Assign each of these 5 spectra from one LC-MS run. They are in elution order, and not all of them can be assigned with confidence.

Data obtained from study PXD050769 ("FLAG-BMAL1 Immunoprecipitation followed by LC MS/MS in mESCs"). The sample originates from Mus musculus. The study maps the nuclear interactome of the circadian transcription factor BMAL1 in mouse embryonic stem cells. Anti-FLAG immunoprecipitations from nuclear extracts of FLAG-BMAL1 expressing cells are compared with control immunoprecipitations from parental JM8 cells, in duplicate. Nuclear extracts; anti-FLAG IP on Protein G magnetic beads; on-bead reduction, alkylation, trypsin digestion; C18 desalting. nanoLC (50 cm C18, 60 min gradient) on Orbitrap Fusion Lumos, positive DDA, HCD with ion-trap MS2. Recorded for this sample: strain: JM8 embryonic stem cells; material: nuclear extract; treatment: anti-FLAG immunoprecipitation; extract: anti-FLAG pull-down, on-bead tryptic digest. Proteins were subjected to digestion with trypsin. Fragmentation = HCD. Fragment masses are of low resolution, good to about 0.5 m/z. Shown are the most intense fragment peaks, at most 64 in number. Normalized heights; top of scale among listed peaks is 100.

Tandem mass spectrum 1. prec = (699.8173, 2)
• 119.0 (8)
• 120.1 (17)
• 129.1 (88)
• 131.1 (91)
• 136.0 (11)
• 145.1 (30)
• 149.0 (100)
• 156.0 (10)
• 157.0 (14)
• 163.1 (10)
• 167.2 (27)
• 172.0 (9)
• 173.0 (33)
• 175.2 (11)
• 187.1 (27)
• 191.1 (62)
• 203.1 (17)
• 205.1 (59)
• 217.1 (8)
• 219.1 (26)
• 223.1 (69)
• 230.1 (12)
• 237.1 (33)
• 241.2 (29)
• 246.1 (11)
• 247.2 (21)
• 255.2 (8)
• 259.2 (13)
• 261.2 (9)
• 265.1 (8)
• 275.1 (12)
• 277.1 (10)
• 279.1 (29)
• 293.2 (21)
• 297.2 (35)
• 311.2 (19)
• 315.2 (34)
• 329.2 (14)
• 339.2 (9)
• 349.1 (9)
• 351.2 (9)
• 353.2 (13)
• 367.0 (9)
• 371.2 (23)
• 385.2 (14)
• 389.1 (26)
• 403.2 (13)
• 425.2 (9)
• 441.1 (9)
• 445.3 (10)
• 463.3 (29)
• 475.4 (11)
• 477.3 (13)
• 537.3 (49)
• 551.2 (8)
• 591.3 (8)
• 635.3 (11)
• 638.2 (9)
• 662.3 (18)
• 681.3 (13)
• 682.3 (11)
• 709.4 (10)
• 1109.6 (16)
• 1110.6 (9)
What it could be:
1. AFKQYANDNGVDG (90%)
Explained intensity: 15%
Backbone bonds with an ion: 5 of 12
Annotated peaks: y2 or a2 at 191.1, y2-H2O at 173.0, b2 at 219.1, Imm-F at 120.1, b10 at 1109.6, b3-H2O or y4-H2O at 329.2, Imm-Y at 136.0, b4 at 475.4, b6 at 709.4, b10 13C at 1110.6, b5 at 638.2

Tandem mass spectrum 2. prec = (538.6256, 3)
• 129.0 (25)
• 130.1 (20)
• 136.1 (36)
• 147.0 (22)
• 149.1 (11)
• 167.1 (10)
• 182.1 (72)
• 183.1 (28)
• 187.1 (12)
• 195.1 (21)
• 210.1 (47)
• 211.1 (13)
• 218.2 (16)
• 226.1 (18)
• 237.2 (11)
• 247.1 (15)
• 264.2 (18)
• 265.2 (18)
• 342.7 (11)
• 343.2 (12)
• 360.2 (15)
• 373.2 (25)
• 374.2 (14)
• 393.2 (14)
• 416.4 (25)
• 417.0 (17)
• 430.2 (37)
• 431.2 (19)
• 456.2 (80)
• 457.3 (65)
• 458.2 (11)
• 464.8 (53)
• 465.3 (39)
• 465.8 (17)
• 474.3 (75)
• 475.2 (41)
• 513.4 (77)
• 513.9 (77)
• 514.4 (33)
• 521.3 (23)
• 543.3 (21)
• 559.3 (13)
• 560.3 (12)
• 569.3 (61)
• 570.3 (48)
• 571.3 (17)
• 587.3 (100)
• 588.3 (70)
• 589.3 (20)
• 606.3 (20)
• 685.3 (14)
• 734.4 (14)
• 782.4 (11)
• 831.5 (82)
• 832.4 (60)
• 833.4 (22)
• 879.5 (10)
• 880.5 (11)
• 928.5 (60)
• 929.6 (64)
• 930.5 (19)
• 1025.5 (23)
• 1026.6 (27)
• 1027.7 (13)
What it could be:
1. IDNSRVVLEIDNAR (99%)
Explained intensity: 25%
Backbone bonds with an ion: 6 of 13
Annotated peaks: b9(2+) at 513.9, y5 at 588.3, y8 at 929.6, b5-NH3 at 569.3, y4 at 475.2, y8(2+) at 465.3, b4 at 430.2, b9 at 1026.6, y5 13C at 589.3, y8 13C at 930.5, y3 at 360.2, b7(2+) at 393.2, b9 13C at 1027.7, b8-H2O at 879.5

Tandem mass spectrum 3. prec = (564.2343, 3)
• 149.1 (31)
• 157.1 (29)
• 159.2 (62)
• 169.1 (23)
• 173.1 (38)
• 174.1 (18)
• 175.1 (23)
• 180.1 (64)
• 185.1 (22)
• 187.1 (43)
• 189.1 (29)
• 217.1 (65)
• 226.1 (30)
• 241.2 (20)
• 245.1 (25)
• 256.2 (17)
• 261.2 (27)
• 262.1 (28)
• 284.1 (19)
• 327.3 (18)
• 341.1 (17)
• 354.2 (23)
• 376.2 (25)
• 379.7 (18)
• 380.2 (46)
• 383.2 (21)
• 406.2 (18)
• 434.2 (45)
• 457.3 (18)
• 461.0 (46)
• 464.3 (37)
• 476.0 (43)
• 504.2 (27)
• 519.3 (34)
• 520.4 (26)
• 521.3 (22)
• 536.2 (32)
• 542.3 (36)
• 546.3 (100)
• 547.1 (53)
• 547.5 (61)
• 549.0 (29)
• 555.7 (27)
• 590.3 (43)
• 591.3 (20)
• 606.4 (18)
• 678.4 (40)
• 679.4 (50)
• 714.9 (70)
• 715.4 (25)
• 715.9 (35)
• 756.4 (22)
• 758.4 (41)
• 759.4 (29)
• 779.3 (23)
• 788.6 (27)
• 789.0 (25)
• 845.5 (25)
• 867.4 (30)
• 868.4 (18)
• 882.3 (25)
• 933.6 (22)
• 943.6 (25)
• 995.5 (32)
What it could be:
1. DSGSSSVSSTTSSSSSSPG (60%)
Annotated peaks: y5 or b5 at 434.2, y2 at 173.1, b12(2+) at 542.3, a2 at 175.1, b2-H2O at 185.1, a5 at 406.2

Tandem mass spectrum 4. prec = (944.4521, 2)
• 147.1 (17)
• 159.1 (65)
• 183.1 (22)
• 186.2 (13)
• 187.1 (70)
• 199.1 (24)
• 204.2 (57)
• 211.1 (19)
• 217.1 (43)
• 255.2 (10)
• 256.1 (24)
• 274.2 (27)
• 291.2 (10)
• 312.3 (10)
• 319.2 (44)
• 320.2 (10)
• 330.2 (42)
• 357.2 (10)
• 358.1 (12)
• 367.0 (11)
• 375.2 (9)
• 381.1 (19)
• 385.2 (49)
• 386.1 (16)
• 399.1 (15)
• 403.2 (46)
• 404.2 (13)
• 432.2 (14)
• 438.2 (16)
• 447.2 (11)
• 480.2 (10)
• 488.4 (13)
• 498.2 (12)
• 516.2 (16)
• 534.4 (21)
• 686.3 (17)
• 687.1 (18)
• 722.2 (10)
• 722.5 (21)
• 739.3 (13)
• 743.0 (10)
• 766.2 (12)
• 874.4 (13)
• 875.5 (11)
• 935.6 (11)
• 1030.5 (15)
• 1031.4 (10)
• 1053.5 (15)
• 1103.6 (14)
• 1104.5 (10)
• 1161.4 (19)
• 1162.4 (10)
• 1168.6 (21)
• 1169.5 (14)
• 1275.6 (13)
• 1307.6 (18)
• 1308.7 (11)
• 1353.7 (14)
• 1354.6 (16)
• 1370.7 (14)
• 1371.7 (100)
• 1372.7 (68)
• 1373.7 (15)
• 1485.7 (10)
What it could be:
1. WSGTTSSKRM(ox)SQSQTAK at M+1 (70%)
Annotated peaks: y3 at 319.2, b2 at 274.2, b2-H2O at 256.1, y5 at 534.4, y1 at 147.1, y5-H2O or b5-NH3 at 516.2, y12 at 1354.6, b4 at 432.2, b12 at 1353.7, y4 at 447.2

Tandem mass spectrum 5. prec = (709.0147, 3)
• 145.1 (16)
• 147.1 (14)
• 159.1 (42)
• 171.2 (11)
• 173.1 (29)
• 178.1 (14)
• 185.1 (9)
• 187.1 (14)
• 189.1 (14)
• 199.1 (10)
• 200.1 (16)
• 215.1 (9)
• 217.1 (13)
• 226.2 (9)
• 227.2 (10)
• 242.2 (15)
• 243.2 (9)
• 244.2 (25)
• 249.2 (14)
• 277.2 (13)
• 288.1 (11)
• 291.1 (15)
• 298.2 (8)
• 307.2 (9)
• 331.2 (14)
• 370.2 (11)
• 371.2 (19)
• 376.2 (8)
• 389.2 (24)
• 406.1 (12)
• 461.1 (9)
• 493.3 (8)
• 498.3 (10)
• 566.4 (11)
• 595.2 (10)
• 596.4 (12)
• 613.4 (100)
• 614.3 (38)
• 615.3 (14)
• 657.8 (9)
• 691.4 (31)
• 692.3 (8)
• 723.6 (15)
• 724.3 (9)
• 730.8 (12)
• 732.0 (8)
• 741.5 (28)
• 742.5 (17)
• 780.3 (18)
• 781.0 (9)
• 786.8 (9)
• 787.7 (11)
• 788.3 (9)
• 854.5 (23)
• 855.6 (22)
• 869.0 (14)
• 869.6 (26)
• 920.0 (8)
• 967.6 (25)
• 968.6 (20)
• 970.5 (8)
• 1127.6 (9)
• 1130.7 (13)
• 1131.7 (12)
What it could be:
1. DGN(deam)TYLEWYLQKPGQSPK (95%)
Explained intensity: 46%
Backbone bonds with an ion: 10 of 17
Annotated peaks: y6 at 613.4, Imm-W at 159.1, y6 13C at 614.3, b2 at 173.1, y7 at 741.5, y8 at 869.6, y2 at 244.2, b4 at 389.2, y7(2+) or b4-H2O at 371.2, y7 13C at 742.5, a2 at 145.1, y1 at 147.1, y14(2+) at 869.0, y3 at 331.2, b3 at 288.1, y13(2+) at 787.7, y5-H2O at 498.3, y2-NH3 at 227.2, y6(2+) at 307.2, y2-H2O at 226.2, y15(2+) at 920.0